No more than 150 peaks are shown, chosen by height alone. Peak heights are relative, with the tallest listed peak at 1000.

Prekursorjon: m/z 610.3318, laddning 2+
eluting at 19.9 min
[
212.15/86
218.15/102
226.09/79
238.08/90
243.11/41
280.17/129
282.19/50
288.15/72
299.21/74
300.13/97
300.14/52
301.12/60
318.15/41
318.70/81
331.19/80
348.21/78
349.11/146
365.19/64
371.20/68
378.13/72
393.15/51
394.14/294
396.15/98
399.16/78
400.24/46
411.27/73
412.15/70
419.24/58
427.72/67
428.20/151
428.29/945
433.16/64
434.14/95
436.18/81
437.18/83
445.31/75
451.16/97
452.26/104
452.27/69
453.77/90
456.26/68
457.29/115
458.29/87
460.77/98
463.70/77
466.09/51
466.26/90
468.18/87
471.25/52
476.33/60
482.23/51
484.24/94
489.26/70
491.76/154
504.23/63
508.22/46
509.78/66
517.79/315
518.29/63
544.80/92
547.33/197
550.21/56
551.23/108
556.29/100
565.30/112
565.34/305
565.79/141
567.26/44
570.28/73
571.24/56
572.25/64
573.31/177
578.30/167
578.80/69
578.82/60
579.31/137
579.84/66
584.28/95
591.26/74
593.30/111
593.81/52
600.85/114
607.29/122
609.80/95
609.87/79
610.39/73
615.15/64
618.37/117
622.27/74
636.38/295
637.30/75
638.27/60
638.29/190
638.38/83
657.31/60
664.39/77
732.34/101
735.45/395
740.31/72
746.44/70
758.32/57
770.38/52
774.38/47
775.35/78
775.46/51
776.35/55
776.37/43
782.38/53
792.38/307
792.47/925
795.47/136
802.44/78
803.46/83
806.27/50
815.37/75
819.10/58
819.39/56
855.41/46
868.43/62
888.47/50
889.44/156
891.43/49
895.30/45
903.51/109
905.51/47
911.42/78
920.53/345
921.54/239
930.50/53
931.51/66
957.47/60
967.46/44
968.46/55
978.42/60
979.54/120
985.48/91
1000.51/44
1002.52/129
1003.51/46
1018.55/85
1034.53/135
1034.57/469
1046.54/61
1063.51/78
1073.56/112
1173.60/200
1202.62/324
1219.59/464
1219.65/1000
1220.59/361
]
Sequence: GQNQGVAHPLAK [99%]
Molecular formula: C52H86N18O16; Monoisotopic mass: 1218.6469 Da; Error: +1.7 ppm; Intensity explained: 44%; Bonds covered: 10 of 11; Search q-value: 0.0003; Protein: Acyl-CoA dehydrogenase (CCNA_02413, A0A0H3CC12); Precursor neutral mass: 1218.649 Da; Termini: one end was not made by the enzyme; Order not fixed by the main ion series: G1-Q2
Peak annotations: y2 +AK = 218.15 | y4 +PL = 428.29 | y5 +H = 565.34 | y6 +A = 636.38 | y6^2+ = 318.70 | y7 +V = 735.45 | y8 +G = 792.47 | y9 +Q = 920.53 | y9^2+ = 460.77 | y10 +N = 1034.57 | y10^2+ = 517.79 | b3 +GQN = 300.13 | b4 +Q = 428.20 | b6 +GV = 584.28 | b8 +AH = 792.38 | b9 +P = 889.44 | b10 +L = 1002.52 | b11 +A = 1073.56 | y9-NH3 = 903.51 | y9-NH3^2+ = 452.26 | y11-NH3^2+ = 573.31 | b5-NH3 = 468.18 | b6-NH3 = 567.26 | b7-H2O = 637.30 | b7-NH3 = 638.29 | b8-H2O = 774.38 | b8-NH3 = 775.35 | b10-NH3 = 985.48 | a6 = 556.29 | parent = 1219.65 | QN internal = 243.11 | AHPL internal = 419.24 | y10^2+ iso1 = 518.29 | b8-NH3 iso1 = 776.35 | y9 iso1 = 921.54

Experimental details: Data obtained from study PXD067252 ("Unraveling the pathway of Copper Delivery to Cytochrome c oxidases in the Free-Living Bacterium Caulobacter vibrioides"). Taxon: Caulobacter vibrioides NA1000. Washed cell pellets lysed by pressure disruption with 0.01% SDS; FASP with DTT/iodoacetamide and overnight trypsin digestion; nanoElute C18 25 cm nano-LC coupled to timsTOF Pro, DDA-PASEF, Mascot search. Protein digestion was performed with trypsin. Data acquired on timsTOF Pro.